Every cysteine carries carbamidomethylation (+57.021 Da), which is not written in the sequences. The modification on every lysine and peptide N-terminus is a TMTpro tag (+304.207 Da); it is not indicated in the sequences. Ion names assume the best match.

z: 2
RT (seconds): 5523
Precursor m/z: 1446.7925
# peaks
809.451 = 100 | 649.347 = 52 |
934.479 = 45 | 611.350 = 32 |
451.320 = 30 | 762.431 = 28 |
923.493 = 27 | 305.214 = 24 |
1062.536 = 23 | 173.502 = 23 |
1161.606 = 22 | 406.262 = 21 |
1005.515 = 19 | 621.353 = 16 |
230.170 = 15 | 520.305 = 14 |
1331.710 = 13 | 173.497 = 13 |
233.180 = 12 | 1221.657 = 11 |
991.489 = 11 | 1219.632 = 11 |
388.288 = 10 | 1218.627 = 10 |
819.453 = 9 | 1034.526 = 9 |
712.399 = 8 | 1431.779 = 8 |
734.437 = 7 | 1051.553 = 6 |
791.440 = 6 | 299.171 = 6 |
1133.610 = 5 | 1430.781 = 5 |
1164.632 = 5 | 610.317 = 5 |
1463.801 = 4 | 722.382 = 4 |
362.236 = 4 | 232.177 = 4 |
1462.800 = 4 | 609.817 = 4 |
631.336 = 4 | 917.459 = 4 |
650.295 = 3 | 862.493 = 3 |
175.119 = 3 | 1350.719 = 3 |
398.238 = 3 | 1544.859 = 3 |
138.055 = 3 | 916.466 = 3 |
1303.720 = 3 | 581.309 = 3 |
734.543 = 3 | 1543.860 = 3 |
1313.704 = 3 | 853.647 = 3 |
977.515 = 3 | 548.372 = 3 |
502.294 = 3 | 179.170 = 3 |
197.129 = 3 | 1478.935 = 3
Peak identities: 451.32: y1 +K | 611.35: y2 +C | 712.40: y3 +T | 809.45: y4 +P | 923.49: y5 +N | 1051.55: y6 +Q | 1164.63: y7 +L | 1221.66: y8 +G | 1462.80: y10 +LQ | 406.26: b1 +T | 520.31: b2 +N | 649.35: b3 +E | 762.43: b4 +L | 819.45: b5 +G | 934.48: b6 +D | 1005.52: b7 +A | 1062.54: b8 +G | 1161.61: b9 +V | 1218.63: b10 +G | 1331.71: b11 +L | 1430.78: b12 +V | 1543.86: b13 +L | 791.44: y4-H2O | 1034.53: y6-NH3 | 502.29: b2-H2O | 631.34: b3-H2O | 916.47: b6-H2O | 917.46: b6-NH3 | 1313.70: b11-H2O | 621.35: a3 | 734.44: a4 | 977.52: a7 | 1133.61: a9 | 1303.72: a11 | 299.17: int LQG | 398.24: int VLQG | 305.21: cleaved tag | 1219.63: b10 iso1 | 1431.78: b12 iso1 | 1463.80: y10 iso1 | 1544.86: b13 iso1
Peptide: TNELGDAGVGLVLQGLQNPTCK
Assignment confidence: 99%
Formula: C112[13C]14H212N30[15N]4O40S | Calculated mass: 2891.5672 Da | Share of listed intensity explained: 81% | Bond coverage: 21 of 21 | Protein match: Ribonuclease inhibitor (Rnh1, P29315) | Position in protein: 60-81 | Protein's organism: Rattus norvegicus | Measured neutral mass: 2891.570 Da | Order not shown by the fragments: none

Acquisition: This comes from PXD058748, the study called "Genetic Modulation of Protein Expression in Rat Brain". This sample is of Rattus norvegicus origin. Sample details: material: whole brain. The sample was digested using trypsin. Fragment spectra were generated by HCD and measured on Orbitrap Fusion.